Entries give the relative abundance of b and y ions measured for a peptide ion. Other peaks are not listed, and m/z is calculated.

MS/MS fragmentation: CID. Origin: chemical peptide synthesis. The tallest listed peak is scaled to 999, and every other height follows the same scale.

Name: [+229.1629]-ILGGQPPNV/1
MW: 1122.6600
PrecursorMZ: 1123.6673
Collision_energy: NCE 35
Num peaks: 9
343.254 30 b1
426.235 160 y4
456.338 60 b2
513.360 60 b3
570.381 100 b4
698.440 999 b5
781.420 50 y8
795.493 60 b6
1006.588 120 b8

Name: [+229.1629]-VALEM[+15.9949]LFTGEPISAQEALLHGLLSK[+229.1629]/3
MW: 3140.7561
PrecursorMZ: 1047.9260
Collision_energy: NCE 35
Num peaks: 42
329.239 37 b1
376.276 111 y1
400.276 74 b2
442.282 185 y6^2+
463.308 222 y2
498.824 74 y7^2+
513.360 111 b3
576.392 259 y3
590.884 74 y9^2+
642.402 185 b4
689.476 148 y4
746.497 999 y5
754.954 74 y12^2+
789.438 148 b5
798.470 111 y13^2+
883.556 925 y6
902.522 222 b6
903.538 259 y15^2+
968.059 37 y16^2+
996.640 666 y7
1109.724 148 y8
1120.628 222 y19^2+
1150.638 185 b8
1177.170 74 y20^2+
1180.761 111 y9
1198.640 333 b20^2+
1207.659 37 b9
1227.151 185 b21^2+
1250.688 111 y21^2+
1283.693 148 b22^2+
1309.804 74 y10
1315.209 111 y22^2+
1336.702 740 b10
1340.235 407 b23^2+
1371.751 74 y23^2+
1383.751 74 b24^2+
1407.270 148 y24^2+
1437.863 74 y11
1546.839 148 b12
1595.932 74 y13
1704.908 74 b14
1806.069 74 y15

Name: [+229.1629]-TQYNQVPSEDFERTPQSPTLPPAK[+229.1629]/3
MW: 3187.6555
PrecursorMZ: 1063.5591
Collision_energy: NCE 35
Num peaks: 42
321.213 10 y4^2+
331.218 80 b1
376.276 150 y1
447.313 120 y2
459.276 80 b2
476.805 20 y7^2+
520.321 10 y8^2+
544.366 150 y3
622.340 50 b3
641.418 999 y4
736.383 90 b4
754.502 80 y5
761.451 290 y12^2+
825.972 20 y13^2+
855.550 20 y6
864.441 420 b5
899.507 729 y14^2+
912.442 130 b13^2+
952.603 210 y7
957.020 170 y15^2+
962.966 190 b14^2+
963.510 749 b6
1011.492 10 b15^2+
1021.541 20 y16^2+
1039.635 120 y8
1075.521 40 b16^2+
1113.584 629 y18^2+
1119.037 80 b17^2+
1163.118 150 y19^2+
1218.087 130 b19^2+
1264.746 180 y10
1274.630 509 b20^2+
1276.637 100 b9
1284.169 100 y21^2+
1365.794 170 y11
1391.664 390 b10
1407.201 100 b23^2+
1429.730 30 y23^2+
1521.895 30 y12
1650.938 50 y13
1667.775 50 b12
1924.924 30 b14

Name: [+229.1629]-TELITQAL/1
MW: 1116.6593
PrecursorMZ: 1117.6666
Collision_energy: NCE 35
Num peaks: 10
331.198 20 y3
432.245 30 y4
460.260 210 b2
545.329 50 y5
573.345 370 b3
658.413 50 y6
686.429 579 b4
787.476 300 b5
915.535 679 b6
986.572 999 b7

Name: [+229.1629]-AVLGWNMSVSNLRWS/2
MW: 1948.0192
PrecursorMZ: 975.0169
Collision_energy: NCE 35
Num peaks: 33
301.207 177 b1
400.276 226 b2
431.233 48 y7^2+
448.230 32 y3
513.360 242 b3
540.269 16 y9^2+
561.314 48 y4
570.381 210 b4
597.290 16 y10^2+
675.357 113 y5
690.330 16 y11^2+
718.841 48 y12^2+
756.461 274 b5
762.389 226 y6
775.383 64 y13^2+
824.917 32 y14^2+
829.456 693 b13^2+
861.458 145 y7
870.503 467 b6
922.496 999 b14^2+
948.490 242 y8
1001.544 145 b7
1079.530 177 y9
1088.576 161 b8
1187.644 113 b9
1193.573 258 y10
1274.677 97 b10
1379.652 129 y11
1388.719 64 b11
1436.674 516 y12
1501.803 81 b12
1549.758 290 y13
1648.826 193 y14

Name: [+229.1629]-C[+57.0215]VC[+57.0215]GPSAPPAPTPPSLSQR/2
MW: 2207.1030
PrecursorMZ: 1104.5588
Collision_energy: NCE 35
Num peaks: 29
390.210 110 y3
489.269 80 b2
503.294 20 y4
575.814 10 y11^2+
590.326 20 y5
624.341 20 y12^2+
649.300 110 b3
687.378 30 y6
706.321 130 b4
784.431 350 y7
803.374 40 b5
860.428 20 y17^2+
885.479 20 y8
890.406 230 b6
961.443 799 b7
982.532 280 y9
1053.569 80 y10
1058.496 110 b8
1150.621 90 y11
1226.586 210 b10
1247.674 999 y12
1318.711 70 y13
1405.743 10 y14
1424.686 170 b12
1502.796 110 y15
1559.818 140 y16
1705.824 10 b15
1719.848 110 y17
1818.917 60 y18

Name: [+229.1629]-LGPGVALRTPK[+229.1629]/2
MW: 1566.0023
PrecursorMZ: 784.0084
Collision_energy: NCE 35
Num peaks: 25
343.254 270 b1
376.276 100 y1
400.276 210 b2
473.328 270 y2
497.328 90 b3
535.848 20 y8^2+
547.848 30 b9^2+
554.350 60 b4
574.376 120 y3
584.374 70 y9^2+
596.374 30 b10^2+
612.885 260 y10^2+
653.418 150 b5
724.456 120 b6
730.477 999 y4
837.540 70 b7
843.561 70 y5
914.598 160 y6
993.641 120 b8
1013.667 50 y7
1070.688 50 y8
1094.688 130 b9
1167.741 340 y9
1191.741 20 b10
1224.763 559 y10

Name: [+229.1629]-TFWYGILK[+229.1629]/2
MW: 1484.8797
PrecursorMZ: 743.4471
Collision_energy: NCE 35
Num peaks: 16
331.218 179 b1
376.276 999 y1
411.768 26 y5^2+
478.286 205 b2
489.360 384 y2
504.808 102 y6^2+
602.444 282 y3
659.465 589 y4
664.366 410 b3
822.529 563 y5
827.429 307 b4
884.450 230 b5
997.534 282 b6
1008.608 307 y6
1110.619 256 b7
1155.676 256 y7